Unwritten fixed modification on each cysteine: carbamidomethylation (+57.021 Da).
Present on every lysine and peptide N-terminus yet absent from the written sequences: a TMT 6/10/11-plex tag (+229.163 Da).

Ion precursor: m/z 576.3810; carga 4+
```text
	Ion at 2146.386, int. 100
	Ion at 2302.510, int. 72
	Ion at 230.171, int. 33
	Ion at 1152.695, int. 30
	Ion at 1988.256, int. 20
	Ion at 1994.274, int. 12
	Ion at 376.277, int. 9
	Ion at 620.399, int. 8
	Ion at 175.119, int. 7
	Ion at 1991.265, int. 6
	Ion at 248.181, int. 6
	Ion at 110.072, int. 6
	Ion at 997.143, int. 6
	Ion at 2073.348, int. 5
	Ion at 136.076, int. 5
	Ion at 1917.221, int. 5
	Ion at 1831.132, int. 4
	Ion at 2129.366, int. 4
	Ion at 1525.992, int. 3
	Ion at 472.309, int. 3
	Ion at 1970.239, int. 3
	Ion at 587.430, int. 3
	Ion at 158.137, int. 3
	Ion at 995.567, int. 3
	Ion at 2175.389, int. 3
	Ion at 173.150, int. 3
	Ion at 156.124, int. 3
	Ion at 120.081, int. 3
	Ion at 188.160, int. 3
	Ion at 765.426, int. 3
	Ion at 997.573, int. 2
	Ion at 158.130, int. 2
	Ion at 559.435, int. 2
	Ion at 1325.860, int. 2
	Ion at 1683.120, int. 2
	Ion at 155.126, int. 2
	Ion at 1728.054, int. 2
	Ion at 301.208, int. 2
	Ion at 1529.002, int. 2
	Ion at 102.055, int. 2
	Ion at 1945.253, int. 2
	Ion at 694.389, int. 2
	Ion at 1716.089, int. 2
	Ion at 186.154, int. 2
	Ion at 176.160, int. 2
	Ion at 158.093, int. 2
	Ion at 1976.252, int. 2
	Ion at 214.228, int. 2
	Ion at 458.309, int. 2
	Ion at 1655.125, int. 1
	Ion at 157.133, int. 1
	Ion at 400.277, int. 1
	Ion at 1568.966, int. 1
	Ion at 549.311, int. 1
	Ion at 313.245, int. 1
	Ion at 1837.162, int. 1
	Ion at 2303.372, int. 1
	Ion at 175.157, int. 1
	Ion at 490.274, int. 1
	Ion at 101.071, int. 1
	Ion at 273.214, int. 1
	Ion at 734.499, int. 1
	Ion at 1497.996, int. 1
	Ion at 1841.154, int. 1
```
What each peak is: y1 = 376.28; y3 = 620.40; y8 = 1716.09; b1 = 587.43; b2 = 734.50; b5 = 1325.86; b6 = 1683.12; a1 = 559.44; a6 = 1655.13; parent = 2302.51; F immonium = 120.08; tag ion = 230.17
Candidate: KFSFKKPFK - 0.90
PTMs: only the fixed ones | Molecular formula: C99[13C]20H189N18[15N]5O21 | Calculated monoisotopic mass: 2301.4951 Da | Share of listed intensity explained: 32% | Measured neutral mass: 2301.495 Da

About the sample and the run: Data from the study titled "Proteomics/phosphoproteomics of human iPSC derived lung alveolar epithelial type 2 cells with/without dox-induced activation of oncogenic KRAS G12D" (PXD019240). This sample is of Homo sapiens origin. Sample conditions: strain: iPSC line with NKX2-1 GFP and SFTPC tdTomato reporters; material: iPSC-derived alveolar epithelial type 2 cells; genotype: doxycycline-inducible KRAS G12D in AAVS1; extract: whole proteome; tmt mix: doxycycline vs vehicle. Protein cleavage by trypsin. MS/MS acquired on Q Exactive HF-X. Fragment m/z values are singly charged equivalents where a charge could be assigned, and as recorded otherwise.